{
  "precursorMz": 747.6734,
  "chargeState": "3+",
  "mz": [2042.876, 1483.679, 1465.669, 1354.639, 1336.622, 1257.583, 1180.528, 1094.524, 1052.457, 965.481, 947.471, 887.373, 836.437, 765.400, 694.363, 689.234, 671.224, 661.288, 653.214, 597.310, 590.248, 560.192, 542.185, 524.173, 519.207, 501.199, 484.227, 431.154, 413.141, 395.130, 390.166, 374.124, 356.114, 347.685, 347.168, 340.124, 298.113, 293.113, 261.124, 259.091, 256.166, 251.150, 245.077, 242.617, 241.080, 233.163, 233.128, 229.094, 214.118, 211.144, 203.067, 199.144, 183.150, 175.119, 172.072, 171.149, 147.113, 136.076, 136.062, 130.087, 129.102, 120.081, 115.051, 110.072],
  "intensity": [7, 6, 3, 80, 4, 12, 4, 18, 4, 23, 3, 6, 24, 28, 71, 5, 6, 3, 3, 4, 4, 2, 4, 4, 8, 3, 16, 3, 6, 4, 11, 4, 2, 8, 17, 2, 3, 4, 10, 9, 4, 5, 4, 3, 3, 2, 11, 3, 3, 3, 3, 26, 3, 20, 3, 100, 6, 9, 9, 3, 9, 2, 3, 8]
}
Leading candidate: VVGGGGSDEEPYEEAAPLHGDR
Certainty: high, 99%
Calculated mass: 2239.9982 Da; Error: +0.1 ppm; Cleavages seen: 14 of 21; Residues whose order the peaks leave open: G4-E9, G20-D21
Marked peaks:
175.119  y(1)
347.168  y(3)
484.227  y(4)
242.617  y(4)^2+
597.310  y(5)
694.363  y(6)
347.685  y(6)^2+
765.400  y(7)
836.437  y(8)
965.481  y(9)
1094.524  y(10)
1257.583  y(11)
1354.639  y(12)
1483.679  y(13)
2042.876  y(20)
199.144  b(2)
256.166  b(3)
887.373  b(10)
947.471  y(9)-18
1336.622  y(12)-18
1465.669  y(13)-18
171.149  a(2)
115.051  int GG
172.072  int GGG
183.150  int PL-28
203.067  int SD
211.144  int PL
214.118  int VGG
229.094  int GGGG
233.128  int PY-28
241.080  int EE-18
245.077  int DE
251.150  int LH
259.091  int EE
261.124  int PY
293.113  int YE
390.166  int EPY
519.207  int EEPY
590.248  int PYEEA
110.072  imm(H)
136.076  imm(Y)

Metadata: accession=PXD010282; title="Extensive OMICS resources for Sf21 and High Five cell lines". Organisms in this study: Spodoptera frugiperda and Trichoplusia ni. Recorded for this sample: strain: Sf21; material: cells; extract: tryptic peptides, high pH reversed-phase prefractionated; method: MaxQuant Andromeda peak list, HCD FTMS. Proteins were subjected to digestion with trypsin. Fragments with a clear isotope pattern were recalculated as singly charged ions.